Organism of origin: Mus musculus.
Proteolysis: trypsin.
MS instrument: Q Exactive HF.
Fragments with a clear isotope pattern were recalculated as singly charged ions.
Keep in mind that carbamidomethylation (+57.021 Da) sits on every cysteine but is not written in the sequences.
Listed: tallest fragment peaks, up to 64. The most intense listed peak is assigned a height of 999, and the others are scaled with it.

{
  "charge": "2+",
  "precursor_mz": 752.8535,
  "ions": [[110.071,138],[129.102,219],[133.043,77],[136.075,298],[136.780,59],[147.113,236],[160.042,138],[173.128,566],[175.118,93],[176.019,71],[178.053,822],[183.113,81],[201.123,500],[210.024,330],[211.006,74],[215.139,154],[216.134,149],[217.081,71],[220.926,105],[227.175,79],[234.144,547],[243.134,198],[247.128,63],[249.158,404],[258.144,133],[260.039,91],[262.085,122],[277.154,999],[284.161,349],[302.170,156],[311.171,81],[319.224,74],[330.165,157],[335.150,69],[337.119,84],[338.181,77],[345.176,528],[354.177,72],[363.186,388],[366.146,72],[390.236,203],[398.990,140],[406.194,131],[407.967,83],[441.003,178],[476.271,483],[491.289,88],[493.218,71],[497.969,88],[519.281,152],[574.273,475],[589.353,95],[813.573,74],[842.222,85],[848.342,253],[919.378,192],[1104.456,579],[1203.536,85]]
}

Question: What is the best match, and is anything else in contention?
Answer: TVTVGQACNPAACR - 99%

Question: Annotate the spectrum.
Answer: 1104.456 y10 | 173.128 a2 | 201.123 b2 | 574.273 y5 | 284.161 b3-H2O | 848.342 y7 | 919.378 y8 | 302.170 b3 | 258.144 TVG internal | 175.118 y1 | 1203.536 y11 | 183.113 b2-H2O | 133.043 immonium C(cam) | 354.177 NPAA internal | 335.150 y2